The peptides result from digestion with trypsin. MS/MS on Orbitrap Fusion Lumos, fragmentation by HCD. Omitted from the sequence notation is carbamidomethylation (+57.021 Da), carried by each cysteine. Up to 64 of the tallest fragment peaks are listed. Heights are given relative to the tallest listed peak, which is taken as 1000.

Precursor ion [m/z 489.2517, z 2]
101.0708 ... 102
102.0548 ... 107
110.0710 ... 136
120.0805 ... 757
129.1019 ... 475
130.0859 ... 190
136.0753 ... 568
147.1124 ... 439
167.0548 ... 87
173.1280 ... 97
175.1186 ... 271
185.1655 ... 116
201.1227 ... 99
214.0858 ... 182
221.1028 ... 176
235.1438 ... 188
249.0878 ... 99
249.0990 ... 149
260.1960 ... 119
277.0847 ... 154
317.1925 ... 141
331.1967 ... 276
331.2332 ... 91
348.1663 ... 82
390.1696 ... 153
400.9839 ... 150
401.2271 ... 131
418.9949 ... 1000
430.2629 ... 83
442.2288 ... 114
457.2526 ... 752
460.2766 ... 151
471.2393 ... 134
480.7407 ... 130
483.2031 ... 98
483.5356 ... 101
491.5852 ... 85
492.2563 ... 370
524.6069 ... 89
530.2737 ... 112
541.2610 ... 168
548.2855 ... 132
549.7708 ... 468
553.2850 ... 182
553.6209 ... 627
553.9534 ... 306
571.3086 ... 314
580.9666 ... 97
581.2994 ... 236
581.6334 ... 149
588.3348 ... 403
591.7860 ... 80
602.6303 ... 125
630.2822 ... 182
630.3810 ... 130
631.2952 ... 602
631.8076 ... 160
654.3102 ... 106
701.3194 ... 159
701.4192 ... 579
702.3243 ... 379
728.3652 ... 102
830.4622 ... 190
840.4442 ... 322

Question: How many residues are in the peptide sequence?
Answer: Length: 8 residues.

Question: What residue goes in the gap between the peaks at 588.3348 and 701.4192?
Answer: Subtraction gives 113.0844, which matches the residue mass of leucine or isoleucine (L/I) (113.0841).

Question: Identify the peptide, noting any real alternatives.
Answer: M[+15.9949]EIQEAIK (near certain, 99%)

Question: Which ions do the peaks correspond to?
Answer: p-CH4SO++ = 457.2526 | y6 = 701.4192 | y1-H2O = 129.1019 | y1 = 147.1124 | y5 = 588.3348 | y5-NH3 = 571.3086 | y1-NH3 = 130.0859 | y7 = 830.4622 | b2 = 277.0847 | b3 = 390.1696 | y4 = 460.2766 | p-NH3++ = 480.7407 | y2 = 260.1960 | int IQEA = 442.2288 | imm. E = 102.0548 | b6-CH4SO = 654.3102 | imm. Q = 101.0708 | a2 = 249.0878 | y3 = 331.2332

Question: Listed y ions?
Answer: y1, y2, y3, y4, y5, y6 and y7.

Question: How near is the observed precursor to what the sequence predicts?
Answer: Since the calculated m/z is 489.2522, the error works out to -1.1 ppm.